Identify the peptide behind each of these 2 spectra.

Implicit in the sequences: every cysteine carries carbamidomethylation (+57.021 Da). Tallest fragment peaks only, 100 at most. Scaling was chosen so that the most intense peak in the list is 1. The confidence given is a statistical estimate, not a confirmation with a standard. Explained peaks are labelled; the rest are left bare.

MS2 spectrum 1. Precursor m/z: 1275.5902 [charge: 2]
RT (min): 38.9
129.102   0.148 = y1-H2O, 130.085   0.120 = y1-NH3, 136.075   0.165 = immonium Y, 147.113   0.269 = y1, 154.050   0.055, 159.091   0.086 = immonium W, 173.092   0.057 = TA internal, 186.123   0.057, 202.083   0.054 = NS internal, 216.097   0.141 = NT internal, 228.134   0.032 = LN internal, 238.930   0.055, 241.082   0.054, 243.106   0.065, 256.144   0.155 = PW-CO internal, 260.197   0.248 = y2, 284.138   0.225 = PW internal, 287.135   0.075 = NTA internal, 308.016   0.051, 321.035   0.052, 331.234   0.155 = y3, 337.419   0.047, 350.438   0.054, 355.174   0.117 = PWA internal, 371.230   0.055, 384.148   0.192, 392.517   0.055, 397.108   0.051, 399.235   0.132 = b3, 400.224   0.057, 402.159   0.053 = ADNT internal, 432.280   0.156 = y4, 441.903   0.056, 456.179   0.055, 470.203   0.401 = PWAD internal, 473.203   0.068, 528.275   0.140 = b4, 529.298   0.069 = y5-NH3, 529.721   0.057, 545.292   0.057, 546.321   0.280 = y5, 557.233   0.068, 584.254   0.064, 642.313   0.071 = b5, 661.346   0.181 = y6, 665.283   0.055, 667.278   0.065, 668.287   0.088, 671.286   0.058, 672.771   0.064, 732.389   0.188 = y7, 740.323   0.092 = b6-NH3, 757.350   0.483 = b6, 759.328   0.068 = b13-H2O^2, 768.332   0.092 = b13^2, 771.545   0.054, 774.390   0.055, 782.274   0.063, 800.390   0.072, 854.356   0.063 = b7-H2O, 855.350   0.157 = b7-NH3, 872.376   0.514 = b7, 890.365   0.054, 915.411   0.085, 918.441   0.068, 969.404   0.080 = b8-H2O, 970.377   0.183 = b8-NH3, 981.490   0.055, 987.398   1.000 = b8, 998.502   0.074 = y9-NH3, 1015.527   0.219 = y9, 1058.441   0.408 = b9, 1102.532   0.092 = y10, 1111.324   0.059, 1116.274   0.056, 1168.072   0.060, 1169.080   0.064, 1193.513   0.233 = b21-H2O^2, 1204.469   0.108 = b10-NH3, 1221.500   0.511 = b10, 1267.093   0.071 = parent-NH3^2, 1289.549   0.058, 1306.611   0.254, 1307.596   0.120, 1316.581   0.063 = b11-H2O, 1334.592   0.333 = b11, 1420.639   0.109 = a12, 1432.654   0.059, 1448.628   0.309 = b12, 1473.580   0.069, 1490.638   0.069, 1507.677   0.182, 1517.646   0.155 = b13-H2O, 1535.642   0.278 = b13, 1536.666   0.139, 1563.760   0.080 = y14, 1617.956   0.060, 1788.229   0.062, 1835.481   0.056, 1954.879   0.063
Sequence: RLEENDDDAYLNSPWADNTALK
Reliability: near certain, 99%
Competing matches: -
PTMs: none
Chemical formula: C109H164N30O41

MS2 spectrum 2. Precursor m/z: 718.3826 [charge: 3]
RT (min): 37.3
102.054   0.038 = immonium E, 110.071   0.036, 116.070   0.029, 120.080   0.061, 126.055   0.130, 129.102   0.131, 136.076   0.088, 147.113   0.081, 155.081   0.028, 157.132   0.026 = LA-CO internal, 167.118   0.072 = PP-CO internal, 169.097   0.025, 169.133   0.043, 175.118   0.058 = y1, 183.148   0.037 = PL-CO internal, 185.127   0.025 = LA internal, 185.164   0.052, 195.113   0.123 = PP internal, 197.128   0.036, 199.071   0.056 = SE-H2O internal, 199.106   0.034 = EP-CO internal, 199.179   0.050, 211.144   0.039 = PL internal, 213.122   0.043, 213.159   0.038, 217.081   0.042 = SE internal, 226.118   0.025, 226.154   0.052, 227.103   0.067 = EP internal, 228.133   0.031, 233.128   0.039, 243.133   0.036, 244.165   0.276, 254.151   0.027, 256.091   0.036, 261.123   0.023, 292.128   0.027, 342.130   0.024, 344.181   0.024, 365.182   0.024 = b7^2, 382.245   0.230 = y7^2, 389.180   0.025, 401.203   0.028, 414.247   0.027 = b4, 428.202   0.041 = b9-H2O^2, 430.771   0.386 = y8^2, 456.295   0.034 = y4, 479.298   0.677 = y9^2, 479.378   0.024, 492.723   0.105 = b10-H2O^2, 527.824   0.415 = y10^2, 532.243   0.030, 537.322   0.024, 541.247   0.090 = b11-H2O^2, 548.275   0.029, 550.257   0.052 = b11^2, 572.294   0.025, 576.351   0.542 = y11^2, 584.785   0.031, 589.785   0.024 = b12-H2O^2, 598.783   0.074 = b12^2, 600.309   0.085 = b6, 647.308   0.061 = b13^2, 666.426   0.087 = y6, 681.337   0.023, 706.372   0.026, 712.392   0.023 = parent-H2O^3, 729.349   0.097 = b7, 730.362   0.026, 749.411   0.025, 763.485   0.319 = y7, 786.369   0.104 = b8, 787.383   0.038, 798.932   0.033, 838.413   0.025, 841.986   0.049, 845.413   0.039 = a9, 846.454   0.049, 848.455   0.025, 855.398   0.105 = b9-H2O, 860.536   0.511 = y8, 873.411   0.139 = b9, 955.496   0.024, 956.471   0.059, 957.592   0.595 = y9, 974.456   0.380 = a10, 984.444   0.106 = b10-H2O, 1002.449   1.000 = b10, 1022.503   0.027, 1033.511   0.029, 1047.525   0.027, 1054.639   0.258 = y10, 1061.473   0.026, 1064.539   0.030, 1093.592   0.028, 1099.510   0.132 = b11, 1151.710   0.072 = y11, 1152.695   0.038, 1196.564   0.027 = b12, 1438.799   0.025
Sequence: RGSLGEEGSEPPPPPPLPLAR
Reliability: near certain, 99%
Competing matches: -
PTMs: none
Chemical formula: C95H153N27O30

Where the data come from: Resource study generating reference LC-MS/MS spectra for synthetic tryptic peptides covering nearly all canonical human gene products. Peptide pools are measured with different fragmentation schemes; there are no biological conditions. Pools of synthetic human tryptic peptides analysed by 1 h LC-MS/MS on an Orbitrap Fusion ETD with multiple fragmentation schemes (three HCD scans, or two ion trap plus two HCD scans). The sample: run type: standard. Ion dissociation was performed by HCD. These are synthetic peptides, not a digest.